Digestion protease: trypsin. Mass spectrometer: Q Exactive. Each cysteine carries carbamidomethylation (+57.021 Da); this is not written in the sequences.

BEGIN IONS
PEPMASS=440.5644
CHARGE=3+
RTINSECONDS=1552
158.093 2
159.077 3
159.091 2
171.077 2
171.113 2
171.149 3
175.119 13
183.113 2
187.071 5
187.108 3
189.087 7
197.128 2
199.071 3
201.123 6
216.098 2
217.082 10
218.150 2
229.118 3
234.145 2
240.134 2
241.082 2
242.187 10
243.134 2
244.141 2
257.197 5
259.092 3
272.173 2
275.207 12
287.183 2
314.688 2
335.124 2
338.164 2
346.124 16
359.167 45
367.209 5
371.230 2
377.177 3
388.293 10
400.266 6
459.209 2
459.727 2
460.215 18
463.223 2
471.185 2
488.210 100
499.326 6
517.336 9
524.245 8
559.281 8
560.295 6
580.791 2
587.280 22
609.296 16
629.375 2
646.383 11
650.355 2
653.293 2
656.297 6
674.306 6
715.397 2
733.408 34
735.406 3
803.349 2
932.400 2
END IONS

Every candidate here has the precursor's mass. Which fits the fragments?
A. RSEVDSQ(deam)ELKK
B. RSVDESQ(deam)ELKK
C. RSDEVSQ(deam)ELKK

C, sequence RSDEVSQ(deam)ELKK. Matched b and y fragment ions: 11 for A, 11 for B and 13 for C.

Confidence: high
Fragment assignments:
| m/z | ion |
|---|---|
| 187.108 | int(VS) |
| 189.087 | int(SQ(deam)-28) |
| 199.071 | int(SQ(deam)-18) |
| 201.123 | int(EV-28) |
| 217.082 | int(SQ(deam)) |
| 229.118 | int(EV) |
| 241.082 | int(Q(deam)E-18) |
| 242.187 | int(LK) |
| 243.134 | int(EL) |
| 244.141 | b2 |
| 257.197 | y2-18 |
| 259.092 | int(Q(deam)E) |
| 275.207 | y2 |
| 314.688 | y5-18(2+) |
| 346.124 | int(SQ(deam)E) |
| 359.167 | b3 |
| 367.209 | y6(2+) |
| 371.230 | int(ELK) |
| 388.293 | y3 |
| 459.209 | int(SQ(deam)EL) |
| 460.215 | a4 |
| 471.185 | b4-17 |
| 488.210 | b4 |
| 499.326 | y4-18 |
| 517.336 | y4 |
| 559.281 | a5 |
| 587.280 | b5 |
| 646.383 | y5 |
| 656.297 | b6-18 |
| 674.306 | b6 |
| 715.397 | y6-18 |
| 733.408 | y6 |
| 803.349 | b7 |
| 932.400 | b8 |